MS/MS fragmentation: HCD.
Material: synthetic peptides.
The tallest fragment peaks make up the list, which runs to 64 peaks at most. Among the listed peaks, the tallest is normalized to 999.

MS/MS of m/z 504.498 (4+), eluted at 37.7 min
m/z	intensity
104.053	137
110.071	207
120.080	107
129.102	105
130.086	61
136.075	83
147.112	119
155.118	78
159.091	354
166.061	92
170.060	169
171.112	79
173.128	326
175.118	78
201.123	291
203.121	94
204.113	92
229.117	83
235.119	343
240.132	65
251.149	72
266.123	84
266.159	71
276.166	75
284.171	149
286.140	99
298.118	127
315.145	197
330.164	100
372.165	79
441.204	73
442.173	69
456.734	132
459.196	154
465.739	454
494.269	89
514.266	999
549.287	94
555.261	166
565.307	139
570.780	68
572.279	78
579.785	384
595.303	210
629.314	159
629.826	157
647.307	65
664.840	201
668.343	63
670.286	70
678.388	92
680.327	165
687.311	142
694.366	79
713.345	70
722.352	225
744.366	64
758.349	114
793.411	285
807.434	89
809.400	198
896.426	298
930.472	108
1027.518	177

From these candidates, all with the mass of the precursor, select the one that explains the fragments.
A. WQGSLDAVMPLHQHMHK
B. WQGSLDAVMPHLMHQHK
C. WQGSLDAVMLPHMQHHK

Answer: B
Matched b and y fragment ions: 17 for A, 19 for B and 16 for C.

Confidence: firm
Fragment matches:
514.266	y8++
465.739	y7++
579.785	y9++
159.091	Imm-W
235.119	internal PH
173.128	internal SL-CO
201.123	internal SL
793.411	y6
722.352	y12++
110.071	Imm-H
664.840	y11++
315.145	b2
1027.518	y8
555.261	b5-NH3
680.327	y5
629.314	y10++
459.196	b4
284.171	y2
687.311	b6
104.053	Imm-M
298.118	b2-NH3
147.112	y1
758.349	b7
930.472	y7
129.102	y1-H2O
286.140	internal DAV
549.287	y4
266.123	internal HQ
229.117	internal LD
171.112	internal AV
372.165	b3
572.279	b5
251.149	internal HL
266.159	y2-H2O
670.286	b6-NH3
713.345	y12-H2O++
442.173	b4-NH3
130.086	y1-NH3